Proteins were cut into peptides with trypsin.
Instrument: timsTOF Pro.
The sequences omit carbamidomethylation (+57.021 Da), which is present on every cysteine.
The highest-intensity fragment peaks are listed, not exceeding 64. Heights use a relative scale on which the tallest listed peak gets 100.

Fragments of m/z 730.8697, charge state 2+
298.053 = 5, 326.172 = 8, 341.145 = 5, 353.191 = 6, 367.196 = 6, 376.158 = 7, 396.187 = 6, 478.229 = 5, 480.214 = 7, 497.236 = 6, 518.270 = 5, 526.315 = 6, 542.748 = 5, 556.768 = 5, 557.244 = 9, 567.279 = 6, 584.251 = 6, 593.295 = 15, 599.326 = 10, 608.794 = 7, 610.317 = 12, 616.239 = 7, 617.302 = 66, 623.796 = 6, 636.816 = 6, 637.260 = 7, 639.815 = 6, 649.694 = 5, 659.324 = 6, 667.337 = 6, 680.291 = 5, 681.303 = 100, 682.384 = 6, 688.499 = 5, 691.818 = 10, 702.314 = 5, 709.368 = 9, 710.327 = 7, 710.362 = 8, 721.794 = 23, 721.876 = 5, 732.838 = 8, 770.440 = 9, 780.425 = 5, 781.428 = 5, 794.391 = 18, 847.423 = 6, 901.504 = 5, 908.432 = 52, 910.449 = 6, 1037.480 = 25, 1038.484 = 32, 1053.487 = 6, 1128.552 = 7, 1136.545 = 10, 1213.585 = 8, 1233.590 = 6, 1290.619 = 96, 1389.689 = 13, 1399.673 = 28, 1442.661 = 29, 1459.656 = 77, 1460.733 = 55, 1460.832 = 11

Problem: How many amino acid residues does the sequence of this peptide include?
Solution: 13 residues.

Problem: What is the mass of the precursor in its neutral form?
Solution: 1459.725 Da, which is the difference m/z − 1.00728 multiplied by 2.

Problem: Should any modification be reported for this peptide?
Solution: The answer is no.

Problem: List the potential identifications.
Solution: AVGPVENLPDYMR - confident

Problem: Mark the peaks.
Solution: y4 584.251, y5 681.303, y6 794.391, y7 908.432, y8 1037.480, y9 1136.545, y10 1233.590, y10 2+ 617.302, y11 1290.619, y12 1389.689, b7 667.337, b8 780.425, y10-NH3 2+ 608.794, precursor 1460.733, internal PVE 326.172, y8 13C 1038.484

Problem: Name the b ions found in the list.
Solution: b7 and b8.